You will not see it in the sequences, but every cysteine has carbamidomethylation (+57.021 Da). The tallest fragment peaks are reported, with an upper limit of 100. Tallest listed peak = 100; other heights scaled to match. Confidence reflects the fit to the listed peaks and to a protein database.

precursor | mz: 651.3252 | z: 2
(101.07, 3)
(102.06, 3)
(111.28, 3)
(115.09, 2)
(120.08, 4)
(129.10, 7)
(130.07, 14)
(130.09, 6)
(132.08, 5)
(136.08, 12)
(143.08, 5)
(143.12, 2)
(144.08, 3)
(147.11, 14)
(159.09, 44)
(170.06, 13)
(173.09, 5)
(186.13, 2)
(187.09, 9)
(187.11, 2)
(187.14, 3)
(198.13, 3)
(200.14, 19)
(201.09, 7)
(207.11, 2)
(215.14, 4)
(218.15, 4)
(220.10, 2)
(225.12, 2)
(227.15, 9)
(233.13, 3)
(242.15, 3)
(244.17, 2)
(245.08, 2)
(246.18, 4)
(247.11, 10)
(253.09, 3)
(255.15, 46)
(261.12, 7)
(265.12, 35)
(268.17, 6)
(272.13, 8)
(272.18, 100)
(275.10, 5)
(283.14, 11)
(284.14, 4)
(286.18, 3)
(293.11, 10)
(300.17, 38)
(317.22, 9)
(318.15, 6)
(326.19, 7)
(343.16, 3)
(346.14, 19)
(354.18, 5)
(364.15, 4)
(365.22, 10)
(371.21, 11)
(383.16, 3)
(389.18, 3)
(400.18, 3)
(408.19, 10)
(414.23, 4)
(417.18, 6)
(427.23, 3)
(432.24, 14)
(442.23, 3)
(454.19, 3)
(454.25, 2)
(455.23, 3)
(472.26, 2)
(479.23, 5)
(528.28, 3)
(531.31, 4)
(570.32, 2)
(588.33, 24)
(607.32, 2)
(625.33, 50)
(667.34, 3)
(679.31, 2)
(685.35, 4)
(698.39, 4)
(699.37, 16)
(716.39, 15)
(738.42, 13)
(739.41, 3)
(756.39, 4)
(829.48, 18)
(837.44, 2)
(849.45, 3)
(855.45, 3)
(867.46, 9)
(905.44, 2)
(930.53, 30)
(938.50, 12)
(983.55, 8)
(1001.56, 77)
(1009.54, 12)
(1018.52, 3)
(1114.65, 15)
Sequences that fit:
  EYAAEIPYFAK [firm]
Modified residues: none
Elemental formula: C63H88N12O18
Theoretical neutral mass: 1300.6340 Da
Precursor error: +1.5 ppm
Bond coverage: 9 of 10
Neutral mass: 1300.636 Da
Specificity: one end was not made by the enzyme
Stretches of unproven order: E1-Y2
Identified fragments:
102.06 → a1
120.08 → imm(F)
129.10 → y1-H2O
130.09 → y1-NH3
136.08 → imm(Y)
147.11 → y1
218.15 → y2
265.12 → a2
275.10 → b2-H2O
293.11 → b2
346.14 → b3-H2O
364.15 → b3
365.22 → y3
408.19 → internal-PYF
417.18 → b4-H2O
479.23 → internal-PYFA
528.28 → y4
625.33 → y5
738.42 → y6
849.45 → y7-H2O
867.46 → y7
938.50 → y8
1009.54 → y9

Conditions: The digesting enzyme was trypsin. The spectra were recorded with HCD fragmentation.